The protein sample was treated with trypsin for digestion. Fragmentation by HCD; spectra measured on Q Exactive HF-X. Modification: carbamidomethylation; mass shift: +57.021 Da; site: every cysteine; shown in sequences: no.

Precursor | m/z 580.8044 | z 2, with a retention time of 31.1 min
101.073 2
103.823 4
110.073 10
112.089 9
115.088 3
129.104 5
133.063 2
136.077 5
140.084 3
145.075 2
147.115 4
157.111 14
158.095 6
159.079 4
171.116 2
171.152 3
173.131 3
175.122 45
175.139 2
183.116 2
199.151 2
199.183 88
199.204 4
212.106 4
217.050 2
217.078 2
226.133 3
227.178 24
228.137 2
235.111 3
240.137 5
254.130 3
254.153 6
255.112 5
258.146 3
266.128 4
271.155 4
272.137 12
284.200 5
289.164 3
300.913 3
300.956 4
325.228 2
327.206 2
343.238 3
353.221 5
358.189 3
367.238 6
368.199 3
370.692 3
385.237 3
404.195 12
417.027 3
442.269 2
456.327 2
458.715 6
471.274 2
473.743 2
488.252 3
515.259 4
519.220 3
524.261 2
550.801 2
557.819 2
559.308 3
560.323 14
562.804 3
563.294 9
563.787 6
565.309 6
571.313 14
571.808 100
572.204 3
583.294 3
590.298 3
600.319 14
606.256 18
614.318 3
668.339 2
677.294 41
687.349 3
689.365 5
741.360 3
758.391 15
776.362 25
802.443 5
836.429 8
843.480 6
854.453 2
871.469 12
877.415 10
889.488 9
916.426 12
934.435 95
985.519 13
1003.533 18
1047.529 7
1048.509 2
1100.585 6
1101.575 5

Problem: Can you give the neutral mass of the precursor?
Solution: By the relation M = (m/z − 1.00728) × 2, M is 1159.594 Da.

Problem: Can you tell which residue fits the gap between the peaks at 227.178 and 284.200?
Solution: gap=57.022; residue=glycine (G); residue mass=57.021

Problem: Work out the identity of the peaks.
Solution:
175.122: y1
404.195: y3
519.220: y4
606.256: y5
677.294: y6
776.362: y7
877.415: y8
934.435: y9
1047.529: y10
524.261: y10++
227.178: b2
284.200: b3
871.469: b9
157.111: y1-H2O
158.095: y1-NH3
272.137: y2-H2O
916.426: y9-H2O
458.715: y9-H2O++
515.259: y10-H2O++
367.238: b4-H2O
199.183: a2
159.079: int GT
171.116: int IG
240.137: int GTV-H2O
258.146: int GTV
112.089: imm. R-NH3

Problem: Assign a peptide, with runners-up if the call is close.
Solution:
  IIGTVASDNDR	0.99

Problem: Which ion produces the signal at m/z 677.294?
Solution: The annotation at m/z 677.294 is y6, which stands for the last 6 residues (ASDNDR), charge 1+.

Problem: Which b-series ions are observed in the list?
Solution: b2, b3 and b9.

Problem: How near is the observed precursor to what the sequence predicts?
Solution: m/z (calc) = 580.7989; error = +9.4 ppm.